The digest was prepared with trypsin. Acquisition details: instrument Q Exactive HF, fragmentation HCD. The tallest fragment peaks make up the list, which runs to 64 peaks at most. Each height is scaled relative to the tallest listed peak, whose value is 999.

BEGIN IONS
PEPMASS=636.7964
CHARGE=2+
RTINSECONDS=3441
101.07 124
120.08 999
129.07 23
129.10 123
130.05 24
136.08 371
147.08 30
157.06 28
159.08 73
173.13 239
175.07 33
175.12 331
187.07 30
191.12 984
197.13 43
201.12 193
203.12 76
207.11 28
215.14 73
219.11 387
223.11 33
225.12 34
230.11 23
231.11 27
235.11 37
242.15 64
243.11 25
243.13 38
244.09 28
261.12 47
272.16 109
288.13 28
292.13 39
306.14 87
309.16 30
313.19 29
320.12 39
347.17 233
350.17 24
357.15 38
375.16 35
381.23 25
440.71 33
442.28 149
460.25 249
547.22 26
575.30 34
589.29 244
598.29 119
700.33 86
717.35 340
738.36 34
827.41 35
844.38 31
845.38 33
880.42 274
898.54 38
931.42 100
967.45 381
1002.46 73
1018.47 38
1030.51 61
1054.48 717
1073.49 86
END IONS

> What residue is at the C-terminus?
Arginine (R)

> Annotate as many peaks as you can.
175.12 y(1) +R; 347.17 y(3) +GD; 460.25 y(4) +I; 589.29 y(5) +E; 717.35 y(6) +Q; 880.42 y(7) +Y; 440.71 y(7)^2; 967.45 y(8) +S; 1054.48 y(9) +S; 219.11 b(2) +AF; 306.14 b(3) +S; 700.33 y(6)-17; 288.13 b(3)-18; 375.16 b(4)-18; 191.12 a(2); 147.08 SS-28 internal; 157.06 SS-18 internal; 175.07 SS internal; 207.11 FS-28 internal; 215.14 EI-28 internal; 225.12 EI-18 internal; 235.11 FS internal; 243.13 EI internal; 292.13 YQ internal; 101.07 Q immonium; 120.08 F immonium; 136.08 Y immonium

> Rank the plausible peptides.
AFSSYQEIGDR
Confidence in the match: 0.99
Next best: none

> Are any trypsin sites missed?
Missed sites: 0.

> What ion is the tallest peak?
m/z: 120.08 | Ion: F immonium | Description: the immonium ion of phenylalanine